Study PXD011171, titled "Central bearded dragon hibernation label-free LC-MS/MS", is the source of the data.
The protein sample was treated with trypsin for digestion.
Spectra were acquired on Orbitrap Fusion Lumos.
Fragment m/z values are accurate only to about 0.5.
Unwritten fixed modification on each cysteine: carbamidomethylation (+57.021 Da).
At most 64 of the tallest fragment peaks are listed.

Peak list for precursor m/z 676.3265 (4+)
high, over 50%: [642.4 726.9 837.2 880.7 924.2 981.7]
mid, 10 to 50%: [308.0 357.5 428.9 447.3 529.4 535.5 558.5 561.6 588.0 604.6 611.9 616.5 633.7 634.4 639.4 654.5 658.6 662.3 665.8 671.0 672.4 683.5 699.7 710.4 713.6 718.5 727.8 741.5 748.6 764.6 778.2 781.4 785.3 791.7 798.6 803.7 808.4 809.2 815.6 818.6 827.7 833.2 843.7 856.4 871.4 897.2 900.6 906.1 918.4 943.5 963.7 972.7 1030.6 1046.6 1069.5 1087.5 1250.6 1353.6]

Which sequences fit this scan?
AGREDLVDSSGYVSGYKHAGTYNQK
ID confidence: very strong, 99%

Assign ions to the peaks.
428.9 -> b8 2+, 529.4 -> b5, 558.5 -> y15 3+, 642.4 -> b6, 710.4 -> y6, 726.9 -> y13 2+, 741.5 -> b7, 781.4 -> y7, 808.4 -> y14 2+, 837.2 -> y15 2+, 856.4 -> b8, 880.7 -> y16 2+, 918.4 -> y8, 924.2 -> y17 2+, 943.5 -> b9, 981.7 -> y18 2+, 1030.6 -> b10, 1046.6 -> y9, 1069.5 -> b11-H2O, 1087.5 -> b11, 1250.6 -> b12, 1353.6 -> y12

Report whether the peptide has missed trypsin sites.
2 found, after R3 and K17.

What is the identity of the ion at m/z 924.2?
That peak, m/z 924.2, is y17 2+: the last 17 residues (SSGYVSGYKHAGTYNQK), charge 2+.

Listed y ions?
y6, y7, y8, y9, y12, y13, y14, y15, y16, y17 and y18.